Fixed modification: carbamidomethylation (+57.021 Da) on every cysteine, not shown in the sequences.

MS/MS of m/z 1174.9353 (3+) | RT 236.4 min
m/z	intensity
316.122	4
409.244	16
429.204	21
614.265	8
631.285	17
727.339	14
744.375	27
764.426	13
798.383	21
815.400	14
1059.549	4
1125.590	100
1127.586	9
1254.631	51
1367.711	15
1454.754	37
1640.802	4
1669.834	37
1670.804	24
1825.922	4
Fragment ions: 409.24 -> y3, 764.43 -> y6, 1125.59 -> y9, 1254.63 -> y10, 1367.71 -> y11, 1454.75 -> y12, 1669.83 -> y14, 1825.92 -> y16, 316.12 -> b3, 429.20 -> b4, 631.29 -> b6, 744.38 -> b7, 815.40 -> b8, 614.27 -> b6-NH3, 727.34 -> b7-NH3, 798.38 -> b8-NH3
Shortlist:
  NSNIMAIAPTATIANITGVSQSIEPTYQNLYVK - 0.90
PTMs: none
Chemical formula: C155H252N40O51S
Calculated monoisotopic mass: 3521.8076 Da
Precursor mass error: -6.7 ppm
Intensity explained: 91%
Cleavages seen: 13 of 32
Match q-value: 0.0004
Source protein: Ribonucleoside-diphosphate reductase (nrdA, Q88NM8)
Taxon: Pseudomonas putida
Observed mass: 3521.784 Da

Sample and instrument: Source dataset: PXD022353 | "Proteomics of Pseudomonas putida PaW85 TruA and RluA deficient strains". The biological material was derived from Pseudomonas putida KT2440. Protein cleavage by trypsin. Acquired on LTQ Orbitrap XL.